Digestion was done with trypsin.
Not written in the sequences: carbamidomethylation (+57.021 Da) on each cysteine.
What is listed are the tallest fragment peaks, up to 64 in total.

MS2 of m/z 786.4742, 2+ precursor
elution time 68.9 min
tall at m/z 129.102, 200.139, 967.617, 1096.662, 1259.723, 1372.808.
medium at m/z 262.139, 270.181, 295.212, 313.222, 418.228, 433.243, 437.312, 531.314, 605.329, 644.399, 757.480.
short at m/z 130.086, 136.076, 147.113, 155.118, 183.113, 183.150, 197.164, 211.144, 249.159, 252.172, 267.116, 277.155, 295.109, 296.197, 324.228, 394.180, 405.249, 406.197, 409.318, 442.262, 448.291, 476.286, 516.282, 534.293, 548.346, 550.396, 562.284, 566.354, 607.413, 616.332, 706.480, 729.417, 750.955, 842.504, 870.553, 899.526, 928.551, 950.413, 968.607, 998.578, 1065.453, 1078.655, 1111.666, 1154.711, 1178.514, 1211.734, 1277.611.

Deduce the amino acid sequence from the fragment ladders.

The neutral mass calculated from the precursor m/z 786.4742 and charge 2+ is 1570.934 Da.

Stepping through the y ions from the C-terminus, beginning from water plus a proton (19.018):
y1 147.113: +128.095 = K
y2 262.139: +115.026 = D
y(n) 418.228: +156.089 = maybe R, or G + V; order not shown
y(n) 531.314: +113.086 = L/I
y(n) 644.399: +113.085 = L/I
y(n) 757.480: +113.081 = L/I
y(n) 967.617: +210.137 = maybe L/I + P; order not shown
y(n) 1096.662: +129.045 = E
y(n) 1259.723: +163.061 = Y
y(n) 1372.808: +113.085 = L/I
From the last y ion to the whole peptide (MH+): 199.13 = maybe A + K; order not shown

Here is the b series, read from the N-terminus and starting from a proton (1.007):
b2 200.139: +199.132 = maybe A + K; order not shown
b3 313.222: +113.083 = L/I
b4 476.286: +163.064 = Y
b5 605.329: +129.043 = E
b(n) 928.551: +323.222 = a gap, left open
b(n) 1154.711: +226.160 = maybe L/I + L/I
b(n) 1211.734: +57.023 = G
Last b ion to MH+ minus water: 342.20 = maybe R + W; order not shown

Given the precursor mass, the b ion at 1211.734 and the y ion at 262.139 break bonds that are 99.08 apart: V

Reading, N- to C-terminus: {199.132}LYE{210.137}LLLGVDK (unresolved stretches are given as masses). Mass does not tell L from I, so L stands for either.

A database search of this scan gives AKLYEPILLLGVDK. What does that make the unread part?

AK weighs 199.132, for the gap of 199.132.
PI weighs 210.137, for the gap of 210.137.
The whole peptide comes to 1570.933 Da, against 1570.934 measured.

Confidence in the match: confident
Peak labels: [(147.113, "y1"), (262.139, "y2"), (418.228, "y4"), (531.314, "y5"), (644.399, "y6"), (757.480, "y7"), (967.617, "y9"), (1096.662, "y10"), (1259.723, "y11"), (1372.808, "y12"), (750.955, "y13²⁺"), (200.139, "b2"), (313.222, "b3"), (476.286, "b4"), (605.329, "b5"), (928.551, "b8"), (1154.711, "b10"), (1211.734, "b11"), (129.102, "y1-H2O"), (130.086, "y1-NH3"), (1078.655, "y10-H2O"), (183.113, "b2-NH3"), (295.212, "b3-H2O"), (296.197, "b3-NH3"), (448.291, "a4"), (183.150, "internal-PI-CO"), (211.144, "internal-PI"), (249.159, "internal-LY-CO"), (270.181, "internal-LGV"), (277.155, "internal-LY"), (324.228, "internal-PIL"), (405.249, "internal-KLY"), (406.197, "internal-LYE"), (437.312, "internal-PILL"), (534.293, "internal-KLYE"), (550.396, "internal-PILLL"), (607.413, "internal-PILLLG"), (136.076, "Y immonium")]